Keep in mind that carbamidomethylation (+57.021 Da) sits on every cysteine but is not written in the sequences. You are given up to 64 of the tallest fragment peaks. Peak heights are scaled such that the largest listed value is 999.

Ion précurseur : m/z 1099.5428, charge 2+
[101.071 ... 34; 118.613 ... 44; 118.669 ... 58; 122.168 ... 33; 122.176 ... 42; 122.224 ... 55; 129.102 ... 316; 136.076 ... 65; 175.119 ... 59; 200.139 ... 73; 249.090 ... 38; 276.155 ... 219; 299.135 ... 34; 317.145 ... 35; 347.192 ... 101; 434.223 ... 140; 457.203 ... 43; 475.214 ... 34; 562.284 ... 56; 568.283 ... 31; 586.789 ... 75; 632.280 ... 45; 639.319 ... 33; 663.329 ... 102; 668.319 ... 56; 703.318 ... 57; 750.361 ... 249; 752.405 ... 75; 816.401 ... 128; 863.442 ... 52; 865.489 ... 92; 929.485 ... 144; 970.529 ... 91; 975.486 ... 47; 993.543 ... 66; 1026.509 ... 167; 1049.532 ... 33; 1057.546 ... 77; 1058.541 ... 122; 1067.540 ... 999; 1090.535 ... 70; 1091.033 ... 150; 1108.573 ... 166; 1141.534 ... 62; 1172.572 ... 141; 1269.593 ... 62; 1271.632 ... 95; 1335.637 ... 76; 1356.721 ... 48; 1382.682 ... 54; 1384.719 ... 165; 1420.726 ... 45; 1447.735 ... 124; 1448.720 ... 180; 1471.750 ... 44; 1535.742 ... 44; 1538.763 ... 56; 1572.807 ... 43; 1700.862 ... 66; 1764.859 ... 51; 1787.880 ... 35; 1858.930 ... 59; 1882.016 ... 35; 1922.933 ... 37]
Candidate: RM[Oxidation]EAQALLQDYISTQSAKE, 99%
Modified residues: oxidation on M2; Explained intensity: 79%; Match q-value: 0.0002; Precursor neutral mass: 2197.071 Da; Residues whose order the peaks leave open: R1-Q5, K18-E19
Identified fragments: 101.071 -> Q immonium, 136.076 -> Y immonium, 200.139 -> int. AK, 276.155 -> y2, 299.135 -> int. STQ-H2O, 317.145 -> int. STQ, 347.192 -> y3, 434.223 -> y4, 562.284 -> y5, 568.283 -> b5-CH4SO, 586.789 -> b10^2, 632.280 -> b5, 639.319 -> b6-CH4SO, 663.329 -> y6, 668.319 -> b11^2, 703.318 -> b6, 750.361 -> y7, 752.405 -> b7-CH4SO, 816.401 -> b7, 863.442 -> y8, 865.489 -> b8-CH4SO, 929.485 -> b8, 993.543 -> b9-CH4SO, 1026.509 -> y9, 1057.546 -> b9, 1067.540 -> parent-CH4SO^2, 1090.535 -> parent-H2O^2, 1091.033 -> parent-NH3^2, 1108.573 -> b10-CH4SO, 1141.534 -> y10, 1172.572 -> b10, 1269.593 -> y11, 1271.632 -> b11-CH4SO, 1335.637 -> b11, 1382.682 -> y12, 1384.719 -> b12-CH4SO, 1420.726 -> a12, 1448.720 -> b12, 1471.750 -> b13-CH4SO, 1535.742 -> b13, 1572.807 -> b14-CH4SO, 1700.862 -> b15-CH4SO, 1764.859 -> b15, 1787.880 -> b16-CH4SO, 1858.930 -> b17-CH4SO, 1922.933 -> b17

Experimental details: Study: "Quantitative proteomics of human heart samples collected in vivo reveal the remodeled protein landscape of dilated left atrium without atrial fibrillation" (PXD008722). The sample originates from Homo sapiens. Sample details: material: right atrium biopsy; clinical group: mitral valve regurgitation; fraction: 11. Digestion: trypsin. Instrument and fragmentation method: Q Exactive, HCD.